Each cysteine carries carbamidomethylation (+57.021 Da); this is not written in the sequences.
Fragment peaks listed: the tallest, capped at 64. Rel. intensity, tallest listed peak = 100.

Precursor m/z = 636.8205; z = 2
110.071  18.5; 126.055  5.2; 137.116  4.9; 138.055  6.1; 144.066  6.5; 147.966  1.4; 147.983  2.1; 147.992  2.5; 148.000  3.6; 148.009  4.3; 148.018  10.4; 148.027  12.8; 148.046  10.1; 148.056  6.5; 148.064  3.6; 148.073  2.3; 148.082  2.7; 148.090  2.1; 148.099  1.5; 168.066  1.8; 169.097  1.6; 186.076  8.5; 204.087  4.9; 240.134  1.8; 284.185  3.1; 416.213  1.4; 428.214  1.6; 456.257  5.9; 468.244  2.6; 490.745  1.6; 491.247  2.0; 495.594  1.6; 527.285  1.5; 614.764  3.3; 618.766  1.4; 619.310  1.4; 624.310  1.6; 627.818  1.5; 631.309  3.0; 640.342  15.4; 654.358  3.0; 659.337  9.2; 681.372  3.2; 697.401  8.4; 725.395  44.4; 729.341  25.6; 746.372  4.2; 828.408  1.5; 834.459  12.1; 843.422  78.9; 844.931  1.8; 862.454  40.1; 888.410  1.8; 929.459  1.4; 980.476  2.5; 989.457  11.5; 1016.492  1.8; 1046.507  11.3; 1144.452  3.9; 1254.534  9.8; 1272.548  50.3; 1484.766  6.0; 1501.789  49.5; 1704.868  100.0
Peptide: unassigned
Precursor neutral mass: 1271.626 Da

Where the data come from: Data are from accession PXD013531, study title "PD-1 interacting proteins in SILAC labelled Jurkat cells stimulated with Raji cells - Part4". The sample originates from Homo sapiens. Sample details: strain: Jurkat T cells with heavy-labelled Raji B cells; material: PD-1-OST affinity-purified complexes from cell lysate; extract: Strep-Tactin affinity purification. The protein sample was treated with trypsin for digestion. Spectra were acquired on Orbitrap Fusion Lumos. The peak lists were processed by MaxQuant, which moves fragments of known charge to their 1+ m/z.